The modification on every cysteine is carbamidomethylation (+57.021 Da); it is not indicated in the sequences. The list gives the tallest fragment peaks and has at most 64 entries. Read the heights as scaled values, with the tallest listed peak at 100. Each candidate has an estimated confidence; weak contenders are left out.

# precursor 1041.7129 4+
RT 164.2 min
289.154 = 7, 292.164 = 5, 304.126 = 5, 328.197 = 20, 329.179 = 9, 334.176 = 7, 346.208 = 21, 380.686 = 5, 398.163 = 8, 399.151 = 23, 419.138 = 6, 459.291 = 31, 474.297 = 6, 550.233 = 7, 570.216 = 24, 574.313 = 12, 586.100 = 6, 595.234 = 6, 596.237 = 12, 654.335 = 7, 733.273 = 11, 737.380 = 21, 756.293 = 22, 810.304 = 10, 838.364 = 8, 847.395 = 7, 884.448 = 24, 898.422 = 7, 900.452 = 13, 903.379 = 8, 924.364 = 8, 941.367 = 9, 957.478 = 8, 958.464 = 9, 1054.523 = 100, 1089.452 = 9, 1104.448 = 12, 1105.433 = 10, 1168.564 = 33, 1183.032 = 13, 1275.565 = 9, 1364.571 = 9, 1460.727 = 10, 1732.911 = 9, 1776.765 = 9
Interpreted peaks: y9+ at 1054.523, y10+ at 1168.564, y4+ at 459.291, int. PEGDGN at 570.216, int. PEGD at 399.151, y6+ at 737.380, y3+ at 346.208, y3-H2O+ at 328.197, y7+ at 900.452, y5+ at 574.313, int. PGYYD at 596.237, y3-NH3+ at 329.179, b10+ at 1089.452, y8+ at 957.478, b9+ at 903.379, b3+ at 334.176, int. TSDD at 419.138, int. YK at 292.164
Ranked matches: {"AVYPEGDGNWANYNTFGSAEAATSDDYKNPGYYDIQAK via the M+1 peak": 0.85, "anything else": 0.15}
Formula: C185H256N46O65
Share of listed intensity explained: 59%
Protein: Intelectin-1 (ITLN1, Q8WWA0)
Neutral mass: 4162.822 Da (M+1 peak)
Order not fixed by the main ion series: A1-Y3, P4-N9, A11-K28, Q36-K38

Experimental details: The sample was obtained from Homo sapiens. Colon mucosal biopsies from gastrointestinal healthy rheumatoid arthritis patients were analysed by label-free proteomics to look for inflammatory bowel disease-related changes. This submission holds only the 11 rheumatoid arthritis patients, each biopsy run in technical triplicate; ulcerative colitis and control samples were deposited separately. Sample details: material: colon mucosa biopsy; clinical group: rheumatoid arthritis, gastrointestinal healthy; method: label-free LC-MS/MS, Q Exactive Plus, positive DDA. Protease for the digest: trypsin. Method used for fragmentation: HCD.